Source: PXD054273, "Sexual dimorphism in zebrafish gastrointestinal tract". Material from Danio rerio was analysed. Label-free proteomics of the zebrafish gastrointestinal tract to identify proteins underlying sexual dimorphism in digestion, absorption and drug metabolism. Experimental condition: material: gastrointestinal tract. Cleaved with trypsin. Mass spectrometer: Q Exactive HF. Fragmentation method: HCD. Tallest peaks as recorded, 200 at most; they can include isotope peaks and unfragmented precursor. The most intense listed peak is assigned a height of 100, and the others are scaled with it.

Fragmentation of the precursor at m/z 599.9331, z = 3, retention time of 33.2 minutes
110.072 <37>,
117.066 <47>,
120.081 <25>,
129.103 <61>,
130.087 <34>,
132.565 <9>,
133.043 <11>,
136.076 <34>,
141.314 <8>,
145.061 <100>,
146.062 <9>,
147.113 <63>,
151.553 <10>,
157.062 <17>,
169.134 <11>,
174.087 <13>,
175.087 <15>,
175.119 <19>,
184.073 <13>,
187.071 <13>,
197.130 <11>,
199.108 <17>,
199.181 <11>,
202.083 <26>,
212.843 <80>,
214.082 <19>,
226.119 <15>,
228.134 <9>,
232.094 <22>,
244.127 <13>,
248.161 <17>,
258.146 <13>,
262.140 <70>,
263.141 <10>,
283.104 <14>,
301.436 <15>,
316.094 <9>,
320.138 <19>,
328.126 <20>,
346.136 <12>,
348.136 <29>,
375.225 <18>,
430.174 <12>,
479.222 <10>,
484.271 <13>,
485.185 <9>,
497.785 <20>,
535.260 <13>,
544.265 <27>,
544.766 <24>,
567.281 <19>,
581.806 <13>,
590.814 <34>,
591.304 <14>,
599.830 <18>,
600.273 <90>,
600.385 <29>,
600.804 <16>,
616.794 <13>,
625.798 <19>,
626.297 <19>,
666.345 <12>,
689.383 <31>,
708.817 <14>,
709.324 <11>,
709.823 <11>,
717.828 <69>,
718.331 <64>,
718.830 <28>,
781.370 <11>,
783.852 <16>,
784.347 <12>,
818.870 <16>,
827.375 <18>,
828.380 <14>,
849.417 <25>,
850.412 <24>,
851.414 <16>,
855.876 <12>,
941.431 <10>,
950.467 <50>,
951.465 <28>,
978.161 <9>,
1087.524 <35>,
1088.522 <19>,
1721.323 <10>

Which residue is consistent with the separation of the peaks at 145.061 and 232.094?
The spacing of 87.033 matches serine (S), whose residue mass is 87.032.

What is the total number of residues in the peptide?
It has 16 residues.

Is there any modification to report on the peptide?
Yes: oxidation on W5 and carbamidomethylation on C9.

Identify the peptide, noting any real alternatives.
SGSNW(ox)YHTC(cam)GGSLIDK
Confidence: 90%

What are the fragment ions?
145.061: b2
262.140: y2
717.828: y12-H2O²⁺
718.331: y12-H2O²⁺ iso1
147.113: y1
129.103: y1-H2O
950.467: y9
117.066: a2
110.072: Imm-H
1087.524: y10
136.076: Imm-Y
130.087: y1-NH3
689.383: y7
951.465: y9 iso1
718.830: y12-H2O²⁺ iso2
544.265: y10²⁺
202.083: internal SN
849.417: y8
544.766: y10²⁺ iso1
232.094: b3
328.126: b4-H2O
1088.522: y10 iso1
625.798: y11²⁺
214.082: b3-H2O
626.297: y11²⁺ iso1
375.225: y3
827.375: y14²⁺
783.852: y13²⁺
258.146: internal GSL
616.794: y11-H2O²⁺
184.073: internal SN-H2O
244.127: y2-H2O
174.087: internal SN-CO
535.260: y10-H2O²⁺
855.876: y15²⁺
346.136: b4
784.347: y13²⁺ iso1
133.043: Imm-C(cam)
263.141: y2 iso1

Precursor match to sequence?
Theory gives m/z 599.9335; the error is then -0.7 ppm.

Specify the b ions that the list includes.
b2, b3 and b4.

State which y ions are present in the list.
y1, y2, y3, y7, y8, y9, y10, y11, y13, y14 and y15.